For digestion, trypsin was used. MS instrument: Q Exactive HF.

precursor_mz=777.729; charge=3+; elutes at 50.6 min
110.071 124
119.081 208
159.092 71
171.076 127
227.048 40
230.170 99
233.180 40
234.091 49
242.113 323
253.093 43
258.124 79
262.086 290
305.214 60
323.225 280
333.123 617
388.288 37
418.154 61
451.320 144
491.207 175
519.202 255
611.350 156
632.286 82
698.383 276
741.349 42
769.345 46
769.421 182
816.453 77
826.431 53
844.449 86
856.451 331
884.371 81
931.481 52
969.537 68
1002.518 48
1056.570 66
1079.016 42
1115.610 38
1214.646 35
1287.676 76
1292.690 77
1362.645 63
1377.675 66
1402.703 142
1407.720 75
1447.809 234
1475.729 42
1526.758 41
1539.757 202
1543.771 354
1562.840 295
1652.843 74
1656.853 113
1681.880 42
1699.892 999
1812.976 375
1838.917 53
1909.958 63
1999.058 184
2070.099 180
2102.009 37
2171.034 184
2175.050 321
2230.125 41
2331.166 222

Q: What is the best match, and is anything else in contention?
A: [+304.2071]-TC[+57.0215]AWIHDSSLSASC[+57.0215]K[+304.2071]
How sure: confident

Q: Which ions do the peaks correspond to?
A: {"451.320": "y1", "611.350": "y2", "698.383": "y3", "769.421": "y4", "856.451": "y5", "969.537": "y6", "1056.570": "y7", "1362.645": "b9", "1475.729": "b10", "1377.675": "y10-H2O", "2331.166": "precursor", "110.071": "H immonium", "159.092": "W immonium", "305.214": "cleaved tag"}